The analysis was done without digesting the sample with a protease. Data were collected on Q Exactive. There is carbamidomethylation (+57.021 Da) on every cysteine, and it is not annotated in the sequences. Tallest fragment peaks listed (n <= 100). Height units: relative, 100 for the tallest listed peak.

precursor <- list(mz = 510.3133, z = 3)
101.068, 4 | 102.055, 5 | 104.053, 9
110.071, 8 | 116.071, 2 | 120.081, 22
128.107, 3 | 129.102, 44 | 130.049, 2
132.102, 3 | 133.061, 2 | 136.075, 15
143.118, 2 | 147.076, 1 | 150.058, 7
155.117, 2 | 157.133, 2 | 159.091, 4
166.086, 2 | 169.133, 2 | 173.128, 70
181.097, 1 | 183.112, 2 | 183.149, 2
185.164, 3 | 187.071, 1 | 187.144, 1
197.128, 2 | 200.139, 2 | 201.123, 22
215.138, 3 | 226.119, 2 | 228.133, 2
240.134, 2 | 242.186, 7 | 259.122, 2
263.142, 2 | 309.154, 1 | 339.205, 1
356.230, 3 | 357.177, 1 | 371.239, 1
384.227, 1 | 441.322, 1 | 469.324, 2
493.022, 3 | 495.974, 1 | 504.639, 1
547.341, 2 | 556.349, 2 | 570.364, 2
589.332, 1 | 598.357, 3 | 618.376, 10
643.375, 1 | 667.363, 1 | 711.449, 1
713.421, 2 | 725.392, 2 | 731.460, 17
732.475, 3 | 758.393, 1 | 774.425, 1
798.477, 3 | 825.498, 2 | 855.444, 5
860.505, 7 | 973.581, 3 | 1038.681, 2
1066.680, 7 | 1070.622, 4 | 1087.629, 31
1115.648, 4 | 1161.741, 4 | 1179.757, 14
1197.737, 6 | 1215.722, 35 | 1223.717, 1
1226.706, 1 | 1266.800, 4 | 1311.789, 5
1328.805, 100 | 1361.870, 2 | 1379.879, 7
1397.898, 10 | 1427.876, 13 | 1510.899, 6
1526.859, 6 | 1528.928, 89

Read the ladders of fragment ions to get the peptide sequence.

In neutral form, the 3+ precursor at m/z 510.3133 has a mass of 1527.918 Da.

Series: y; read from: C-terminus; start: water plus a proton (19.018):
y1 150.058: +131.040 = M
y2 263.142: +113.084 = L/I
y4 547.341: +284.199 = a gap that could be K + R
y5 618.376: +71.035 = A
y6 731.460: +113.084 = L/I
y7 860.505: +129.045 = E
y8 973.581: +113.076 = L/I
y9 1087.629: +114.048 = N
y10 1215.722: +128.093 = K
y11 1328.805: +113.083 = L/I
y12 1427.876: +99.071 = V
MH+ - last y ion: 101.05 = T

b ladder, read from the N-terminal end, beginning with a proton (1.007):
b2 201.123: +200.116 = a gap that could be L/I + S, or T + V
b 556.349: +355.226 = a stretch that the mass alone does not identify
b 798.477: +242.128 = a gap that could be E + L/I, or K + N
b 1266.800: +468.323 = a stretch that the mass alone does not identify
b 1379.879: +113.079 = L/I
Step from the final b ion to the whole peptide (MH+ - H2O): 131.04 = M

Reading, N- to C-terminus: TVLKNLELA[284.199 Da]LM (unresolved stretches are given as masses). L stands for leucine or isoleucine, which have the same mass.

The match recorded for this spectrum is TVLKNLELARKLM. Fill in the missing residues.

RK accounts for the 284.199 gap (calc. 284.196).
Whole peptide: calculated 1527.917 Da, measured 1527.918.

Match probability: 0.99
Peak annotations: 102.055 = E immonium, 104.053 = M immonium, 150.058 = y1+, 173.128 = a2+, 183.112 = b2-H2O+, 200.139 = NL-CO internal, 201.123 = b2+, 228.133 = NL internal, 242.186 = LK internal, 263.142 = y2+, 356.230 = LKN internal, 357.177 = NLE internal, 469.324 = LARK internal, 504.639 = precursor-NH3+++, 547.341 = y4+, 556.349 = b5+, 618.376 = y5+, 731.460 = y6+, 798.477 = b7+, 860.505 = y7+, 973.581 = y8+, 1070.622 = y9-NH3+, 1087.629 = y9+, 1197.737 = y10-H2O+, 1215.722 = y10+, 1266.800 = b11+, 1311.789 = y11-NH3+, 1328.805 = y11+, 1361.870 = b12-H2O+, 1379.879 = b12+, 1427.876 = y12+, 1528.928 = precursor+